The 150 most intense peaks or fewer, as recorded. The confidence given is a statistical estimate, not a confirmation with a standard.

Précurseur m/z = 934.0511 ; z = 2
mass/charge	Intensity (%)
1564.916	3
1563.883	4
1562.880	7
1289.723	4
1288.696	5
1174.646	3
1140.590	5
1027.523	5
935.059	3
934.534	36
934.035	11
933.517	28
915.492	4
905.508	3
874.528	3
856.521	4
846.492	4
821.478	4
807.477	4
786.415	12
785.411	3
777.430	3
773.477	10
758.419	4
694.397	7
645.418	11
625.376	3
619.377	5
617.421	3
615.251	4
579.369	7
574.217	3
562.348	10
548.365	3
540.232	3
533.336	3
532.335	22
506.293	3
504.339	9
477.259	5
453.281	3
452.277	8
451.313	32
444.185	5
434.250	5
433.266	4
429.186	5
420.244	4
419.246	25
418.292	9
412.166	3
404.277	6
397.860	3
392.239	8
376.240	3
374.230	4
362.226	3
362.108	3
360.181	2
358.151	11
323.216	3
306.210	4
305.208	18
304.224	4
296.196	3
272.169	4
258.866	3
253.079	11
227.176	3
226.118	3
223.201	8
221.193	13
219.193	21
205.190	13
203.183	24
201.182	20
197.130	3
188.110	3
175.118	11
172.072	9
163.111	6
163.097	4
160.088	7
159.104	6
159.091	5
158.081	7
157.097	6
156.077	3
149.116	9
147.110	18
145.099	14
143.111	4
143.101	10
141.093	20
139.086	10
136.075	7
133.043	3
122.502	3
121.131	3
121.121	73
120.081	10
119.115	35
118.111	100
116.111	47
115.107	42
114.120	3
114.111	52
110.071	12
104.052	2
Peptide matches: {"(itraq8)-NLIQTWIDQK(itraq8)": "99%"}
Modifications: an iTRAQ 8-plex tag on the N-terminus and an iTRAQ 8-plex tag on K10 | Chemical formula: C71[13C]14H139N21[15N]2O23 | Calculated mass: 1866.0825 Da | Mass error: +2.8 ppm | Explained intensity: 49% | Bonds covered: 9 of 9 | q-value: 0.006
Annotated peaks: 451.313 [y1], 579.369 [y2], 694.397 [y3], 807.477 [y4], 419.246 [b1], 532.335 [b2], 645.418 [b3], 773.477 [b4], 874.528 [b5], 1288.696 [b8], 562.348 [y2-NH3], 856.521 [b5-H2O], 504.339 [a2], 617.421 [a3], 934.035 [precursor++], 159.091 [immonium W], 305.208 [whole tag], 114.111 [reporter ion], 114.120 [reporter ion], 115.107 [reporter ion], 116.111 [reporter ion], 118.111 [reporter ion], 119.115 [reporter ion], 121.121 [reporter ion], 306.210 [whole tag isotope], 533.336 [b2 isotope]

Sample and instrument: Taxonomy: Penaeus vannamei. Experimental condition: material: hepatopancreas; treatment: white spot syndrome virus infection; time: 12 h post infection. The proteins were cleaved with trypsin. Note that the instrument was Q Exactive HF.